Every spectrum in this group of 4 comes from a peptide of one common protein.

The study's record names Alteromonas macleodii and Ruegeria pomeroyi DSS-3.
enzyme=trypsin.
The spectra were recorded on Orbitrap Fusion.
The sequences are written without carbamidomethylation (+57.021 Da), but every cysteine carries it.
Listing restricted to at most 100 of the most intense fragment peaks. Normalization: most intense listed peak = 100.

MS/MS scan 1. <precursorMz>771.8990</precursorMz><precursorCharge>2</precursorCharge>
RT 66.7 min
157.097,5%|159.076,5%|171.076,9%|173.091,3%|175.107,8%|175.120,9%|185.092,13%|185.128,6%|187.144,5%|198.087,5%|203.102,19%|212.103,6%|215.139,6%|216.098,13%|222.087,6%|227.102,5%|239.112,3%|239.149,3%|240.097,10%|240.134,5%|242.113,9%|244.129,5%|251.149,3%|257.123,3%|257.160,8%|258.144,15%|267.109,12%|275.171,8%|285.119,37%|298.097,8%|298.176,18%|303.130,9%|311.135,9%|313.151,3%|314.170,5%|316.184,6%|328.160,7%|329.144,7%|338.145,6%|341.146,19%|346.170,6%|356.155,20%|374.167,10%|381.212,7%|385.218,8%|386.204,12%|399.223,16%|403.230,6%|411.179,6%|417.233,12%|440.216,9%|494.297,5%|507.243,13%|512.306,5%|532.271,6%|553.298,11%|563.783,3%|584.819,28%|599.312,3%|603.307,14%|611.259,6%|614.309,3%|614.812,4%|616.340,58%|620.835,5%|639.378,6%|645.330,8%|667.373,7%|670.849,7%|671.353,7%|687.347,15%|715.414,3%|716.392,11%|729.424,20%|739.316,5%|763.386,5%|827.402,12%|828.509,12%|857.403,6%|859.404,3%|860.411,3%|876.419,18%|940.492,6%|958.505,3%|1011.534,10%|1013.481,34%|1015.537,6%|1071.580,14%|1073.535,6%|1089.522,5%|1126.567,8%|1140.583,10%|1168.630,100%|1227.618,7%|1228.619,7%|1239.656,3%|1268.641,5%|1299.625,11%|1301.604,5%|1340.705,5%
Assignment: TTLTLHCIAEQQK - secure, 99%
Ion assignments:
275.17,y(2)
403.23,y(3)
532.27,y(4)
603.31,y(5)
716.39,y(6)
876.42,y(7)
1013.48,y(8)
507.24,y(8)(2+)
1126.57,y(9)
563.78,y(9)(2+)
1227.62,y(10)
614.31,y(10)(2+)
1340.71,y(11)
670.85,y(11)(2+)
203.10,b(2)
316.18,b(3)
417.23,b(4)
667.37,b(6)
827.40,b(7)
940.49,b(8)
1011.53,b(9)
1140.58,b(10)
1268.64,b(11)
257.16,y(2)-H2O
258.14,y(2)-NH3
385.22,y(3)-H2O
386.20,y(3)-NH3
859.40,y(7)-NH3
185.09,b(2)-H2O
298.18,b(3)-H2O
399.22,b(4)-H2O
512.31,b(5)-H2O
175.11,a(2)
639.38,a(6)
763.39,parent-NH3(2+)
311.14,int. AEQ-H2O
314.17,int. IAE
329.14,int. AEQ
411.18,int. LHC
614.81,y(10)(2+) 13C
671.35,y(11)(2+) 13C
860.41,y(7)-NH3 13C
1228.62,y(10) 13C

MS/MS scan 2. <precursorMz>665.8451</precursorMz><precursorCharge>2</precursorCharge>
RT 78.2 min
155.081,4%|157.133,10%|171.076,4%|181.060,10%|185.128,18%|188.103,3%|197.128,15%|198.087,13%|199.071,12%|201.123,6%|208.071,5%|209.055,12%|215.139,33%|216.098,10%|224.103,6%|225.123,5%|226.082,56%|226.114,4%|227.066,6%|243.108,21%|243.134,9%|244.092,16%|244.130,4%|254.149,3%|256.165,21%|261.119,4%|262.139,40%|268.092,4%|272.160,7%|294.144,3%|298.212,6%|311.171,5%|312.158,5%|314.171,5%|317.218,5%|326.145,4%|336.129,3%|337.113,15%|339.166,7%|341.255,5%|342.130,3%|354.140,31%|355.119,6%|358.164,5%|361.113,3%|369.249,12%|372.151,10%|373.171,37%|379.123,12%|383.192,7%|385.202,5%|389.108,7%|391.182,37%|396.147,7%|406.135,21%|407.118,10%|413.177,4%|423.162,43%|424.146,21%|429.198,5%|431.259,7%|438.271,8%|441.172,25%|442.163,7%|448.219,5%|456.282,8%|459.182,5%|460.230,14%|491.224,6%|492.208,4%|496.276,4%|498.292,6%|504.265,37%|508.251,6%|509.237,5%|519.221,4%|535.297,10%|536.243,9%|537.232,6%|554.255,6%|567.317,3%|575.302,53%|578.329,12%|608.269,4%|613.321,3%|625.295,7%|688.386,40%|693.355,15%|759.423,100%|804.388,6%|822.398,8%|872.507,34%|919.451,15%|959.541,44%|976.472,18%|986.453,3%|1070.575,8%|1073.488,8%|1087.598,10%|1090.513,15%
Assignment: ENQSIALAIEDK - secure, 99%
Ion assignments:
262.14,y(2)
391.18,y(3)
504.27,y(4)
575.30,y(5)
688.39,y(6)
759.42,y(7)
872.51,y(8)
959.54,y(9)
1087.60,y(10)
244.09,b(2)
372.15,b(3)
459.18,b(4)
244.13,y(2)-H2O
373.17,y(3)-H2O
1070.58,y(10)-NH3
535.30,y(10)-H2O(2+)
226.08,b(2)-H2O
227.07,b(2)-NH3
354.14,b(3)-H2O
441.17,b(4)-H2O
554.26,b(5)-H2O
625.30,b(6)-H2O
216.10,a(2)
157.13,int. IA-CO
185.13,int. IA
201.12,int. SI
243.11,int. NQ
254.15,int. SIA-H2O
256.17,int. ALA
272.16,int. SIA
298.21,int. IAL
314.17,int. AIE
369.25,int. IALA
429.20,int. AIED
Likely also present: EINGPEDFNGLK [z=2] - b(2) 243.13, y(3) 317.22, y(4) 431.26, y(5) 578.33, y(6) 693.36, y(7) 822.40, y(8) 919.45, y(9) 976.47, y(10) 1090.51

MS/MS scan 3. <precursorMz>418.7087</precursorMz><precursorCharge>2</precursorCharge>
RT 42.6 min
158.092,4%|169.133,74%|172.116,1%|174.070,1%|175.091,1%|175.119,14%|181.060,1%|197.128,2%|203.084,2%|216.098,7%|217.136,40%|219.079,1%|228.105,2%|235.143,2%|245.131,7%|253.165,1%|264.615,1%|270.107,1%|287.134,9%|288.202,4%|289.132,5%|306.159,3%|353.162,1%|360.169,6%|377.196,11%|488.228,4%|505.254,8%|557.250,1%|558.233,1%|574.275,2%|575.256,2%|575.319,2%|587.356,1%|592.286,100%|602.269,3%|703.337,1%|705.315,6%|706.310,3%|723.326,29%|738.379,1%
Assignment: LMSQAMR - secure, 99%
Ion assignments:
175.12,y(1)
306.16,y(2)
377.20,y(3)
505.25,y(4)
592.29,y(5)
723.33,y(6)
245.13,b(2)
158.09,y(1)-NH3
289.13,y(2)-NH3
360.17,y(3)-NH3
488.23,y(4)-NH3
574.28,y(5)-H2O
575.26,y(5)-NH3
705.32,y(6)-H2O
353.16,y(6)-H2O(2+)
217.14,a(2)
175.09,int. AM-CO
203.08,int. AM
216.10,int. SQ
219.08,int. MS
287.13,int. SQA

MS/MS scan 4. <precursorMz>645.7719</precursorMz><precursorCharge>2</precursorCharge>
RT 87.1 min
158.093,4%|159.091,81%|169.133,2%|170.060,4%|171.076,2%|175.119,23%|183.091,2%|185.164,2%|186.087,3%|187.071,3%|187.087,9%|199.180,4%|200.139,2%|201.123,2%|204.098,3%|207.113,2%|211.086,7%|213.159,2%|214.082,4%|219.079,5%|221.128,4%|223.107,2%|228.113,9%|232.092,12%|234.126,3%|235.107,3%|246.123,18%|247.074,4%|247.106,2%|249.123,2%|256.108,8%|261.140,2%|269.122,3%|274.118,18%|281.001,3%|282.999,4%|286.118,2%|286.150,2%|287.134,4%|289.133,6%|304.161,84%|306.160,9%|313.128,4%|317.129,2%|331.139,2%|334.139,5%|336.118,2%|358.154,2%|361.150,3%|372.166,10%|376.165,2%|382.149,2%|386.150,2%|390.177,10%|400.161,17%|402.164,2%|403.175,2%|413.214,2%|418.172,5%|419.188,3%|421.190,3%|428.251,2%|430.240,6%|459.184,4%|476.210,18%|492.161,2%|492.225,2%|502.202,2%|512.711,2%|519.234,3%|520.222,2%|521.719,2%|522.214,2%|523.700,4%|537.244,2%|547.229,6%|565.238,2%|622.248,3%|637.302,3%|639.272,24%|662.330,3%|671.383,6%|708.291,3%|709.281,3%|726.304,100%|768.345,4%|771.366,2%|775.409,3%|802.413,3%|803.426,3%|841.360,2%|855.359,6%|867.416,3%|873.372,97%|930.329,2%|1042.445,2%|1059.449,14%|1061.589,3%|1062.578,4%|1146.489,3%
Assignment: SGSWFSYGDER - secure, 99%
Ion assignments:
175.12,y(1)
304.16,y(2)
419.19,y(3)
476.21,y(4)
639.27,y(5)
726.30,y(6)
873.37,y(7)
1059.45,y(8)
1146.49,y(9)
232.09,b(3)
418.17,b(4)
565.24,b(5)
158.09,y(1)-NH3
286.15,y(2)-H2O
287.13,y(2)-NH3
402.16,y(3)-NH3
459.18,y(4)-NH3
622.25,y(5)-NH3
708.29,y(6)-H2O
709.28,y(6)-NH3
855.36,y(7)-H2O
521.72,y(8)-NH3(2+)
214.08,b(3)-H2O
400.16,b(4)-H2O
547.23,b(5)-H2O
204.10,a(3)
390.18,a(4)
537.24,a(5)
207.11,int. FS-CO
235.11,int. FS
246.12,int. SW-CO
256.11,int. SW-H2O
274.12,int. SW
313.13,int. GSW-H2O
331.14,int. GSW
336.12,int. YGD
159.09,immonium W

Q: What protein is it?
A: Protein RecA (recA, Q5LRU0, Ruegeria pomeroyi).

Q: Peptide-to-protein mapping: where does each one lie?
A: TTLTLHCIAEQQK (77-89), LMSQAMR (174-180), SGSWFSYGDER (291-301), ENQSIALAIEDK (315-326).

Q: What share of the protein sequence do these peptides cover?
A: Out of 347 residues, 43; that is 12%.